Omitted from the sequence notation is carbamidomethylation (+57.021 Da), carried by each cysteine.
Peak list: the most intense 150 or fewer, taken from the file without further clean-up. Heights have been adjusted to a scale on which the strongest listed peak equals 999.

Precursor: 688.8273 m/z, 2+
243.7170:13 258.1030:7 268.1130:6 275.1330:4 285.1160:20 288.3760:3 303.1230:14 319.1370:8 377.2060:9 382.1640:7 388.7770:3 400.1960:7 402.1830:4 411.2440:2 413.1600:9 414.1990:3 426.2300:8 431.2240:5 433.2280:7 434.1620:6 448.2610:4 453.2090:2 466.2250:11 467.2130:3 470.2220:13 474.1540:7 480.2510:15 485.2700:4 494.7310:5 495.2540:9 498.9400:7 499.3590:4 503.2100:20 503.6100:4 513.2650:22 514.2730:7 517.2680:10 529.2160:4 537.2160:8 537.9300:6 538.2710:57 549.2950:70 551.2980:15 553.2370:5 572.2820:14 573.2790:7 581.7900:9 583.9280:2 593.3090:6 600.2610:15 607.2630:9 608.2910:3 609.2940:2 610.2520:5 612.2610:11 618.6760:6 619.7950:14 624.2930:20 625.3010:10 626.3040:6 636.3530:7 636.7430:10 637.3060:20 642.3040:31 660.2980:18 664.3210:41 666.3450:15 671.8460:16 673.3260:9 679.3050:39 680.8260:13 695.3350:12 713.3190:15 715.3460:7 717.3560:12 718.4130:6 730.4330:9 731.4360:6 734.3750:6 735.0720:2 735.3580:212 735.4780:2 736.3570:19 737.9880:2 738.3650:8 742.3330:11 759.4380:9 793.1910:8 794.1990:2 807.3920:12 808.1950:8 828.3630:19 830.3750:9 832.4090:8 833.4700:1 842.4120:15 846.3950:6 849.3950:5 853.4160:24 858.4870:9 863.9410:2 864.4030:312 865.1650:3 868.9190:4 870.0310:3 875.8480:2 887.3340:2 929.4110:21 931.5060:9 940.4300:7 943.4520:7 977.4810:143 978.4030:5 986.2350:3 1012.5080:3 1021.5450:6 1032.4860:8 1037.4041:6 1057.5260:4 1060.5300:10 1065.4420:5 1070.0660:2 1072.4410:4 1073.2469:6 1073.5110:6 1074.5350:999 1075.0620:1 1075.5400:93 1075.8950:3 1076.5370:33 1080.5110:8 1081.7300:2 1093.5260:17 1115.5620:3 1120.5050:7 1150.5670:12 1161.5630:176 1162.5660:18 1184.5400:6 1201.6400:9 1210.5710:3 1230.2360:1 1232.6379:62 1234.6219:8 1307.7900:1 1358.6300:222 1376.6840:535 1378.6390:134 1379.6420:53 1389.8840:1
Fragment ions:
mz,ion
285.1160,b4-H2O
431.2240,y4-NH3
485.2700,a6
495.2540,b6-H2O
513.2650,b6
514.2730,b6+i
549.2950,y5
572.2820,y11-H2O²⁺
608.2910,y12-NH3²⁺
624.2930,b7-H2O
625.3010,b7-H2O+i
626.3040,b7-H2O+2i
642.3040,b7
664.3210,y6
695.3350,b8-H2O
735.3580,y7
736.3570,y7+i
828.3630,b9
846.3950,y8-H2O
864.4030,y8
929.4110,b10
977.4810,y9
1074.5350,y10
1075.5400,y10+i
1076.5370,y10+2i
1161.5630,y11
1162.5660,y11+i
1184.5400,b13-H2O
Top candidate: GSASPIEADTATTR
Assignment confidence: 0.99
Modified residues: none
Formula: C55H93N17O24
Mass error: -13.0 ppm
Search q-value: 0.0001
Species: Periconia digitata
Neutral mass: 1375.640 Da
Residues the ladder does not order: G1-A3, A11-R14

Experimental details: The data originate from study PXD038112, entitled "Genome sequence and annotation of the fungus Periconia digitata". Organism: Periconia digitata. Sample conditions: strain: Y3 (CNCM I-4278); material: mycelium. Digest: trypsin. Spectra were acquired on timsTOF Pro.